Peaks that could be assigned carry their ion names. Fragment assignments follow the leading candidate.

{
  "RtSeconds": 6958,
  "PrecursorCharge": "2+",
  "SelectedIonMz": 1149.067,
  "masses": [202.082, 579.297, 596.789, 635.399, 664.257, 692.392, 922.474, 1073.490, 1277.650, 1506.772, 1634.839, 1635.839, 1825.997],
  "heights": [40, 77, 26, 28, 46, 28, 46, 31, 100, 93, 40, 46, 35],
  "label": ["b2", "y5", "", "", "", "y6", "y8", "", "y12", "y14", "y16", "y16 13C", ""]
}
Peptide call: SNINSFGATQGGQITEITTTEK
How sure: fairly high, 90%
Modifications: none | Chemical formula: C96H157N27O38 | Calculated monoisotopic mass: 2296.1183 Da | Bonds covered: 7 of 21

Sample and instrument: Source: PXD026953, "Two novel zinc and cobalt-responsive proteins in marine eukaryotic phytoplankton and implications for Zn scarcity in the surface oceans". Recorded for this sample: organism: Thalassiosira pseudonana; strain: CCMP1335; material: whole cells; treatment: zinc added (no cobalt); time: log phase; medium: EDTA-buffered trace metal seawater medium. Digest: trypsin. Mass spectrometer: Q Exactive.